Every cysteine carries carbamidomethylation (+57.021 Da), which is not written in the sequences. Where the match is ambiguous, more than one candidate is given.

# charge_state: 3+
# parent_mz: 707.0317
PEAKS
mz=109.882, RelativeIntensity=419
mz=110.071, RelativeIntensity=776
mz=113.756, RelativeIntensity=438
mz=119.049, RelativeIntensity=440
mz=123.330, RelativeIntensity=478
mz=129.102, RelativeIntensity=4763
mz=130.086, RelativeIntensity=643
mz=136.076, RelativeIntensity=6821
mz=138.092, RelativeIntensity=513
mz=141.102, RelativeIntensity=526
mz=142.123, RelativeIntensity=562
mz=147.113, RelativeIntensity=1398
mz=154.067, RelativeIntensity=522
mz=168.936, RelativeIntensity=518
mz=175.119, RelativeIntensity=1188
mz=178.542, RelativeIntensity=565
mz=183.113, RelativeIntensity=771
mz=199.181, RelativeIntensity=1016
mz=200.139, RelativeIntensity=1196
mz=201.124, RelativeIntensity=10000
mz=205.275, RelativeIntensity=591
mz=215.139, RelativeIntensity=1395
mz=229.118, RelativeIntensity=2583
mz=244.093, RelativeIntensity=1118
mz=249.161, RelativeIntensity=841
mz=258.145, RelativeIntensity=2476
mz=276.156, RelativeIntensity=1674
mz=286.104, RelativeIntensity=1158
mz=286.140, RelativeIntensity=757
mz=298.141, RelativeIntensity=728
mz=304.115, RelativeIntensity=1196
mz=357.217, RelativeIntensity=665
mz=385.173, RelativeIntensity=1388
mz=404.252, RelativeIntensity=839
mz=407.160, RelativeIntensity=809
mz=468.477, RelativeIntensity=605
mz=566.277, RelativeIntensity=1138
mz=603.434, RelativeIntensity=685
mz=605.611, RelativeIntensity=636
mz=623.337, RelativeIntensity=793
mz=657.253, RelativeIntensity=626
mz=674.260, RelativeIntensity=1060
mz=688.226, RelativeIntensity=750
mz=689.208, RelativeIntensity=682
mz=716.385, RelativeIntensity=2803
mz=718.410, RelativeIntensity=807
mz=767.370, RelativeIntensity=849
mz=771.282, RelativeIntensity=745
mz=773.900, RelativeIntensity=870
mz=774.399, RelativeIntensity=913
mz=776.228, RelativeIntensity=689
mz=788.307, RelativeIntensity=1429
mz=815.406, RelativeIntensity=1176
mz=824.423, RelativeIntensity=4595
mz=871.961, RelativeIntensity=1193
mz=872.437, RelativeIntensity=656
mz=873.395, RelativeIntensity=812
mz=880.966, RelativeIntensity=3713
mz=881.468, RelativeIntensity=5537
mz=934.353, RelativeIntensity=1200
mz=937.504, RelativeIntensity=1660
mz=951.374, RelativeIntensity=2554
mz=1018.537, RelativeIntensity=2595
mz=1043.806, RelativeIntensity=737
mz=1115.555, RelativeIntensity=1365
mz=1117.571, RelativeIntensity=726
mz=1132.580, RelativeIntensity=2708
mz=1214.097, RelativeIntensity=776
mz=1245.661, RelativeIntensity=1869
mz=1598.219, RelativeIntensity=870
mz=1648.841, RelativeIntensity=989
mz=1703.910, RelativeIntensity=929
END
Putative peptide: unassigned
Neutral mass: 2118.073 Da

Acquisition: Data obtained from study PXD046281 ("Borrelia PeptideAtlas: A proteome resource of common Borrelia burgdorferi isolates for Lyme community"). The sample originates from Borreliella burgdorferi. Recorded for this sample: run type: fraction series; strain: B31-5A4; extract: total proteome, high pH reversed-phase fractionation; fraction: fraction 3.